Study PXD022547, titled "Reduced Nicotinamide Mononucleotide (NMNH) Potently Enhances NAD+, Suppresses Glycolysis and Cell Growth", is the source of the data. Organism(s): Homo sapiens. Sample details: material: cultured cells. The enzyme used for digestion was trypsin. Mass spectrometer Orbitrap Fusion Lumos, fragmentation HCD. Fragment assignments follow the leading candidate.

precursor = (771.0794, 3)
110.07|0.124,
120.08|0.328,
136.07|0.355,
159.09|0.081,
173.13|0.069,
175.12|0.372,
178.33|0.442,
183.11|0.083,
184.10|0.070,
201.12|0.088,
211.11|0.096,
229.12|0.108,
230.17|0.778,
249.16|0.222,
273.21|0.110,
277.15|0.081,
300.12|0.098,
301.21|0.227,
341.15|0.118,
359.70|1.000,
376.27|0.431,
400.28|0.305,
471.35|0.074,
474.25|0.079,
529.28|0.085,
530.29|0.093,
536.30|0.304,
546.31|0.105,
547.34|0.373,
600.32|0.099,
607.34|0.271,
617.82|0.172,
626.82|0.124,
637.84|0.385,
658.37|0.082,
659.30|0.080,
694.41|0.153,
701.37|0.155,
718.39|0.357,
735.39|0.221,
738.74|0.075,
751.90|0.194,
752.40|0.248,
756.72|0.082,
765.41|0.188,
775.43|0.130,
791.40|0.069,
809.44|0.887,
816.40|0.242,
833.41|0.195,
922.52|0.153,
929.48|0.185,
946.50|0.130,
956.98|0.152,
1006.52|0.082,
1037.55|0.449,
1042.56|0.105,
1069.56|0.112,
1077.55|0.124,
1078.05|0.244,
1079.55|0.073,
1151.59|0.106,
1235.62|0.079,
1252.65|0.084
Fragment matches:
y1: 175.12
y5: 546.31
y7: 718.39
y7^2+: 359.70
y8: 833.41
y9: 946.50
y10^2+: 530.29
y12^2+: 637.84
y14^2+: 751.90
b1: 301.21
b2: 400.28
b3: 547.34
b4: 694.41
b5: 809.44
b6: 922.52
b7: 1037.55
b8: 1151.59
b9: 1252.65
y5-NH3: 529.28
y6-NH3: 600.32
y7-NH3: 701.37
y8-NH3: 816.40
y9-NH3: 929.48
y10-NH3: 1042.56
b9-NH3: 1235.62
a1: 273.21
precursor-NH3^3+: 765.41
int DL-CO: 201.12
int DL: 229.12
immonium F: 120.08
cleaved tag: 230.17
y14^2+ 13C: 752.40
Sequence: (tmt)-AVFFDLDNTLIDTAGASRR
P(correct): 99%
Not ruled out: none
Chemical formula: C99[13C]4H164N27[15N]O32
Theoretical neutral mass: 2310.2171 Da
Bond coverage: 14 of 18